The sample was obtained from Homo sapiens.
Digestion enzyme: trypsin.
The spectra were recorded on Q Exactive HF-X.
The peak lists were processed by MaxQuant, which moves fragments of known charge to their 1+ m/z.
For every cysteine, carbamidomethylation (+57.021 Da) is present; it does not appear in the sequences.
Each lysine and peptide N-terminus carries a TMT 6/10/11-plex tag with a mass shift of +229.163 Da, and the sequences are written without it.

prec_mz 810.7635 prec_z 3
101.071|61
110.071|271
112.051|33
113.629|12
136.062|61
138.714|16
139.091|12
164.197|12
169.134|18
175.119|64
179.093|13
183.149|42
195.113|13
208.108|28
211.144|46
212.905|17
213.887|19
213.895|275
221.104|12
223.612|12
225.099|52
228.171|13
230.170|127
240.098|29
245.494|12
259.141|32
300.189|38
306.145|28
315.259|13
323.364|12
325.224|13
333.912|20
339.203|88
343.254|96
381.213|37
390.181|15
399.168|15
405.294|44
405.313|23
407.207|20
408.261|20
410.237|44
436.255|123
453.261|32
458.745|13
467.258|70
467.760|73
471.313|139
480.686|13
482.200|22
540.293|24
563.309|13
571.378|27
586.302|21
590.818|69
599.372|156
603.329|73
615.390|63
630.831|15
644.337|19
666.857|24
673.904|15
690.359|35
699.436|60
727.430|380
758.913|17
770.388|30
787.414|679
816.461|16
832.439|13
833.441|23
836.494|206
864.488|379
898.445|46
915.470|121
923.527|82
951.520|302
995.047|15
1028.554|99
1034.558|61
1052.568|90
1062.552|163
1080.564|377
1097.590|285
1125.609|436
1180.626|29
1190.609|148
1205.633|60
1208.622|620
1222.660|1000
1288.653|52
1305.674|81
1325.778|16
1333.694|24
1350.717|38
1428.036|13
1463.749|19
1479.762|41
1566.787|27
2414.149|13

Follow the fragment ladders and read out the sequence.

Charge 3+ and m/z 810.7635 put the neutral mass of the precursor at 2429.269 Da.

y ions read from the C-terminal end; the starting point is water plus a proton (19.018):
y1 175.119: +156.101 = R
y3 407.207: +232.088 = perhaps M + T (order unknown)
y5 603.329: +196.122 = perhaps P + V (order unknown)
y6 690.359: +87.030 = S
y7 787.414: +97.055 = P
y8 915.470: +128.056 = Q
y9 1028.554: +113.084 = L/I
y10 1125.609: +97.055 = P
y11 1222.660: +97.051 = P
y12 1350.717: +128.057 = Q
y13 1479.762: +129.045 = E
y14 1566.787: +87.025 = S
Difference between MH+ and the last y ion: 863.49 = a stretch of undetermined residues

b series, reading in from the N-terminus, initial value a proton (1.007):
b1 343.254: +342.247 = L/I with the terminal +229.16
b2 471.313: +128.059 = Q
b3 599.372: +128.059 = Q
b4 727.430: +128.058 = Q
b5 864.488: +137.058 = H
b6 951.520: +87.032 = S
b7 1080.564: +129.044 = E
b8 1208.622: +128.058 = Q
b9 1305.674: +97.052 = P

Reading, N- to C-terminus: LQQQHSEQPPLQPS<gap 196.122><gap 232.088>R (unresolved stretches are given as masses). Mass does not tell L from I, so L stands for either.

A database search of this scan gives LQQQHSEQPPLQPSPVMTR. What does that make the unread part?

196.122: PV, 196.121 by calculation
232.088: MT, 232.088 by calculation
Total: 2429.269 Da calculated, 2429.269 Da from the precursor.

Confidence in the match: secure, 99%
Marked peaks:
1222.660 → y11
787.414 → y7
1208.622 → b8
1125.609 → y10
727.430 → b4
864.488 → b5
1080.564 → b7
951.520 → b6
110.071 → imm H
836.494 → a5
1062.552 → b7-H2O
599.372 → b3
1190.609 → b8-H2O
471.313 → b2
230.170 → tag ion
436.255 → QPPL internal
915.470 → y8
1028.554 → y9
343.254 → b1
1052.568 → a7
339.203 → PLQ internal
923.527 → a6
1305.674 → b9
603.329 → y5
467.760 → b6-H2O(2+) isotope
467.258 → b6-H2O(2+)
175.119 → y1
101.071 → imm Q
1205.633 → y11-NH3
699.436 → a4
1288.653 → b9-NH3
225.099 → HS internal
211.144 → PL internal
898.445 → y8-NH3
183.149 → PL-CO internal
1479.762 → y13
1350.717 → y12
381.213 → PSPV internal
690.359 → y6
259.141 → y2-NH3
770.388 → y7-NH3
1180.626 → a8
571.378 → a3
1566.787 → y14
1333.694 → y12-NH3
666.857 → y12-H2O(2+)
482.200 → QHSE internal
586.302 → y5-NH3
407.207 → y3
644.337 → b9-H2O(2+)
390.181 → y3-NH3
315.259 → a1
563.309 → y10(2+)
195.113 → PP internal